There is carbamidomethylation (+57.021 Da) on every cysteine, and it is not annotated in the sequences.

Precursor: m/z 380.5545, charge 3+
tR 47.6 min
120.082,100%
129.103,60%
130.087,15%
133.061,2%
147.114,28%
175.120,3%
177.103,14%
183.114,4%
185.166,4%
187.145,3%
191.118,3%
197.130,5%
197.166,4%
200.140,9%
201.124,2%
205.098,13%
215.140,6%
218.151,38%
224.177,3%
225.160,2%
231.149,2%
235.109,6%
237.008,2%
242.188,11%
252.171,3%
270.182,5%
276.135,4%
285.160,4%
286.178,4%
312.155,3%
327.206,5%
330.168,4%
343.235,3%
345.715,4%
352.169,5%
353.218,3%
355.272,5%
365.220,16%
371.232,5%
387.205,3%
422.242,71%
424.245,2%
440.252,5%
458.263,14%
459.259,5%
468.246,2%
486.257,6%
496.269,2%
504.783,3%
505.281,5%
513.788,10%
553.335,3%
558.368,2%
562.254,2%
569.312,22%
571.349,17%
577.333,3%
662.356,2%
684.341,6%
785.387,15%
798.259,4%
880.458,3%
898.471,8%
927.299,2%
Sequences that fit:
- LKLTDFGFAK, 0.65
- IKLTDFGFAK, 0.30
Observed mass: 1138.642 Da
Fragment ions (best match):
120.082  immonium F
129.103  y1-H2O
130.087  y1-NH3
147.114  y1
177.103  int FG-CO
183.114  y3++
187.145  int LT-CO
197.130  int LT-H2O
200.140  y2-H2O
201.124  y2-NH3
205.098  int FG
215.140  int LT
218.151  y2
224.177  b2-H2O
225.160  b2-NH3
242.188  b2
276.135  int GFA
285.160  y5++
286.178  b5++
312.155  int LTD-H2O
330.168  int LTD
343.235  int KLT
352.169  int FGF
355.272  b3
365.220  y3
422.242  y4
458.263  int KLTD
504.783  y9-H2O++
513.788  y9++
553.335  b5-H2O
569.312  y5
571.349  b5
684.341  y6
785.387  y7
880.458  y8-H2O
898.471  y8

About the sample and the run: Species: Homo sapiens. Tandem mass spectra were obtained by HCD.